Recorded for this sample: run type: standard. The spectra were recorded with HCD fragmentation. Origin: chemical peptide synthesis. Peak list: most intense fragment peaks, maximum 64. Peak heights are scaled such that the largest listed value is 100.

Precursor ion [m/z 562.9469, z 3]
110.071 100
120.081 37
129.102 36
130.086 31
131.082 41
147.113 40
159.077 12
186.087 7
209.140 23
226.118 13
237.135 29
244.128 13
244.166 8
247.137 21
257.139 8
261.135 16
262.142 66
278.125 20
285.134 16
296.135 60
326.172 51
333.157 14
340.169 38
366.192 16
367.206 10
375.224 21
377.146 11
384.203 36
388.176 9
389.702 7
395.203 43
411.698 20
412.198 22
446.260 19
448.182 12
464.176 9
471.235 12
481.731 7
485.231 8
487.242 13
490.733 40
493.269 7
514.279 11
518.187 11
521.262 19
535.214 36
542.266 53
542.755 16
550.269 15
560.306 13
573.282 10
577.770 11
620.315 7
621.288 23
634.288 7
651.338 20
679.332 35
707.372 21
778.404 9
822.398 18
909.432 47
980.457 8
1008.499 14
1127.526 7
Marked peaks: y1 +K at 147.113, y2 +D at 262.142, y3 +I at 375.224, y4 +A at 446.260, y5 +N at 560.306, y6 +F at 707.372, y7 +D at 822.398, y7 2+ at 411.698, y8 +S at 909.432, y9 +V at 1008.499, y10 2+ +H at 573.282, b2 +SA at 159.077, b3 +H at 296.135, b4 +V at 395.203, b6 +FH at 679.332, b6 2+ at 340.169, b7 +V at 778.404, b7 2+ at 389.702, b9 +SD at 980.457, b9 2+ at 490.733, b10 +F at 1127.526, b11 2+ +N at 621.288, y1-H2O at 129.102, y1-NH3 at 130.086, y2-H2O at 244.128, b3-H2O at 278.125, b9-H2O 2+ at 481.731, a2 at 131.082, a4 at 367.206, a6 at 651.338, int NA at 186.087, int HV-CO at 209.140, int HV at 237.135, int FH-CO at 257.139, int FH at 285.134, int FNA at 333.157, int DFN at 377.146, int HVF at 384.203, int DFNA at 448.182, int SDFN at 464.176, int FHVS at 471.235, int HVFH at 521.262, immonium H at 110.071, immonium F at 120.081
Shortlist:
- SAHVFHVSDFNAIDK, high
PTMs: none
Calculated mass: 1685.8162 Da
Precursor error: +1.6 ppm
Explained intensity: 76%
Bonds covered: 13 of 14
Stretches of unproven order: S1-A2